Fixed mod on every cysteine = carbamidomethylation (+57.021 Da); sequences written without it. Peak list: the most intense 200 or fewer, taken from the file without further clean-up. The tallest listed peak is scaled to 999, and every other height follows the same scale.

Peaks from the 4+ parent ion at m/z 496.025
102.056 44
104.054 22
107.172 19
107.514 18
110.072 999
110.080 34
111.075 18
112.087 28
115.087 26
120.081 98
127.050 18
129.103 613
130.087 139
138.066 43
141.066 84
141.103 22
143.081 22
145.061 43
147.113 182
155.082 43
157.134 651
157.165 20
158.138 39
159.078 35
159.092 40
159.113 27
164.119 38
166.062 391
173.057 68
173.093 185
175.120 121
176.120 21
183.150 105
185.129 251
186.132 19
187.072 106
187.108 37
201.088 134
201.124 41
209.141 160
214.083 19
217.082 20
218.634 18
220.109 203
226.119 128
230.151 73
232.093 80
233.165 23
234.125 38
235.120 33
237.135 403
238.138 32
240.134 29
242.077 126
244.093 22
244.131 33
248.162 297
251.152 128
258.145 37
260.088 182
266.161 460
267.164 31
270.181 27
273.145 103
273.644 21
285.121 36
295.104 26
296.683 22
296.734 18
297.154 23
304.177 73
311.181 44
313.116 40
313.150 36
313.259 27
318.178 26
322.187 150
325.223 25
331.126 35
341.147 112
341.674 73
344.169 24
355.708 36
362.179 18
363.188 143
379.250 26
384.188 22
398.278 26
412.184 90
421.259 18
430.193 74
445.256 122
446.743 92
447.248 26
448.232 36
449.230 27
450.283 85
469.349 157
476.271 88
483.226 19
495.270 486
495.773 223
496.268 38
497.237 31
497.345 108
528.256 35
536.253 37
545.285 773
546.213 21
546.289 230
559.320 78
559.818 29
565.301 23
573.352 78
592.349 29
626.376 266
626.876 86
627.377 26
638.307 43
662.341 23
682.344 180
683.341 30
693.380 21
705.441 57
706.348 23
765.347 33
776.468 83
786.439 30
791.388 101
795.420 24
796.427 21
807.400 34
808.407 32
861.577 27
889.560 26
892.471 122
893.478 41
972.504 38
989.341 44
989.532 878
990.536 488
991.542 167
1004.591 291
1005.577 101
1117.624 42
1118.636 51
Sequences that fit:
  LADGSVAIHKPPIHPSWR - near certain
Modifications: none
Molecular formula: C91H141N27O23
Matched intensity: 45%
Source protein: Phosphoribosylaminoimidazole carboxylase (NCU03194, Q7SGX5)
Residues: 104-121
Protein's organism: Neurospora crassa
Precursor neutral mass: 1980.071 Da
Order not fixed by the main ion series: L1-A2, D3-H9, S16-W17
Labelled peaks: immonium H (110.072), immonium H isotope (111.075), immonium R-NH3 (112.087), a2+ (157.134), a2+ isotope (158.138), immonium W (159.092), y1+ (175.120), b2+ (185.129), b2+ isotope (186.132), internal GSV-H2O (226.119), internal SVA-H2O (240.134), internal DGS-H2O (242.077), internal ADG (244.093), internal GSV (244.131), internal SVA (258.145), internal DGS (260.088), y4++ (273.145), y4++ isotope (273.644), internal AIH (322.187), internal ADGS (331.126), y5++ (341.674), y2-NH3+ (344.169), internal VAIH (421.259), internal PPIH (445.256), y7++ (446.743), y7++ isotope (447.248), y3+ (448.232), internal AIHK (450.283), y4-NH3+ (528.256), y4+ (545.285), y4+ isotope (546.289), y9++ (559.320), y9++ isotope (559.818), y5+ (682.344), y5+ isotope (683.341), y6+ (795.420), y6+ isotope (796.427), y7+ (892.471), y7+ isotope (893.478), y8-NH3+ (972.504), y8+ (989.532), y8+ isotope (990.536), y8+ 2nd isotope (991.542), y9+ (1117.624), y9+ isotope (1118.636)

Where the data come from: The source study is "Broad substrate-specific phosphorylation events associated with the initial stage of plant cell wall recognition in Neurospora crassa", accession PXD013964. Species of origin: Neurospora crassa. Sample details: strain: FGSC 2489; genotype: wild type; medium: Vogel's salts, pre-grown on 2% sucrose; treatment: cellobiose; dose: 0.5%; time: 2 minute. Proteolysis was carried out with trypsin. The mass spectrometer was Q Exactive.